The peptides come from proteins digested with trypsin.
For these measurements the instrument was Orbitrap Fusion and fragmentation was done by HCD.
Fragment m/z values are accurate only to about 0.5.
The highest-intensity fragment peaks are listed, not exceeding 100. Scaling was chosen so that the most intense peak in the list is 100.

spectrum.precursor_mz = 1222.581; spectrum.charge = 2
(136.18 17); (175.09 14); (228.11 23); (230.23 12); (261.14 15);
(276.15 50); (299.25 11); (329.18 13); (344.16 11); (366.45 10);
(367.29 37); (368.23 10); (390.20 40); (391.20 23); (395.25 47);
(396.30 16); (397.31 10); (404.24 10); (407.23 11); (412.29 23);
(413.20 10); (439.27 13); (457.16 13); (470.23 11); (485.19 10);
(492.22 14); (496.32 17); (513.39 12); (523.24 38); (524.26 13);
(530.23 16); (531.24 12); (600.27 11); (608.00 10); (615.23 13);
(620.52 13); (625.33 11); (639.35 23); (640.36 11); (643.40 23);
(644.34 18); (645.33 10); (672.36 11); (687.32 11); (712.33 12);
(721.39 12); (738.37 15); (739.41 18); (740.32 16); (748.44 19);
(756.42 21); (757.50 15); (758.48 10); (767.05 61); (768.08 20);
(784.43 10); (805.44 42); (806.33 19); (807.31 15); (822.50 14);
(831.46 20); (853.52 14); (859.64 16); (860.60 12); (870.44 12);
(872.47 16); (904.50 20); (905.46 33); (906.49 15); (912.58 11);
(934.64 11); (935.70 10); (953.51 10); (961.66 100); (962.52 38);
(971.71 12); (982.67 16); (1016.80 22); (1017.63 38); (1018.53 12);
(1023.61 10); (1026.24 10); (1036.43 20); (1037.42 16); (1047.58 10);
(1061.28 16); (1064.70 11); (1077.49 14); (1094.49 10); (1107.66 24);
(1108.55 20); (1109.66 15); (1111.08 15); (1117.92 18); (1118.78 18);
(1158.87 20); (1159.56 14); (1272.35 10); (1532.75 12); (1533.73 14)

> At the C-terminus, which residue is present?
Arginine, written R.

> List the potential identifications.
[Gln->pyro-Glu]-QLGLQPYEPISQAMHEFTDTR (prob. 0.99)

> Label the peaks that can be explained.
y16^2 = 961.66 | y13^2 = 767.05 | y2 = 276.15 | b4 = 395.25 | b5 = 523.24 | a4 = 367.29 | y7 = 905.46 | y3 = 391.20 | y5 = 639.35 | y14^2 = 831.46 | y8 = 1036.43 | immonium Y = 136.18 | y8 M+1 = 1037.42 | b4 M+1 = 396.30 | y7 M+1 = 906.49 | y4 = 492.22 | y1 = 175.09 | y13 M+1 = 1533.73 | b5 M+1 = 524.26 | y13 = 1532.75 | y5 M+1 = 640.36 | b8 = 912.58

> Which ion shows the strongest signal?
m/z 961.66 represents y16^2, namely the last 16 residues (PYEPISQAMHEFTDTR), charge 2+.

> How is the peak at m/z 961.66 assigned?
The peak at m/z 961.66 is assigned to y16^2, which represents the last 16 residues (PYEPISQAMHEFTDTR), charge 2+.

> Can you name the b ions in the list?
b4, b5 and b8.

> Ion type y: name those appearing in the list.
y1, y2, y3, y4, y5, y7, y8, y13, y14 and y16.